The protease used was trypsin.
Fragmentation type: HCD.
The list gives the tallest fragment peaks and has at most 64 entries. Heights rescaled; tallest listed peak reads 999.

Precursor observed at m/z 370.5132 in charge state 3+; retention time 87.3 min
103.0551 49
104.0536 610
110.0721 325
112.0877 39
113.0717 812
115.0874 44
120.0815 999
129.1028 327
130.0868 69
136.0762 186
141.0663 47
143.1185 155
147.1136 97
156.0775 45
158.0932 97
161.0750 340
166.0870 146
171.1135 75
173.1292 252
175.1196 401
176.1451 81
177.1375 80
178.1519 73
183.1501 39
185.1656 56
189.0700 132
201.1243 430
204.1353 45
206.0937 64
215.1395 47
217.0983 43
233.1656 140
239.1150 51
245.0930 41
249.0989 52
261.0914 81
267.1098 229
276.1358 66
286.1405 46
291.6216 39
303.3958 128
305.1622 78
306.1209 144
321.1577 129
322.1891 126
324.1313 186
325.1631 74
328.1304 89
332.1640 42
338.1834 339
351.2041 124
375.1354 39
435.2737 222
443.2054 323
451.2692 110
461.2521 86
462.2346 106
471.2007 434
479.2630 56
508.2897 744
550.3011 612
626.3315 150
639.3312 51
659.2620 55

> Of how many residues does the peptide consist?
Number of residues: 9.

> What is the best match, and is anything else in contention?
HEGFMGLYR
Match confidence: very strong

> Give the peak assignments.
104.0536,imm. M
110.0721,imm. H
112.0877,imm. R-NH3
120.0815,imm. F
136.0762,imm. Y
143.1185,internal GL-CO
158.0932,y1-NH3
161.0750,internal MG-CO
171.1135,internal GL
175.1196,y1
189.0700,internal MG
239.1150,a2
249.0989,b2-H2O
267.1098,b2
306.1209,b3-H2O
321.1577,y2-NH3
324.1313,b3
338.1834,y2
443.2054,a4
451.2692,y3
471.2007,b4
508.2897,y4
639.3312,y5
659.2620,b6

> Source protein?
Electrogenic aspartate/glutamate antiporter Aralar, mitochondrial (Aralar, Q9VA73), residues 397 to 405 (other genes whose proteins hold it: 1).

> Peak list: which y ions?
y1, y2, y3, y4 and y5.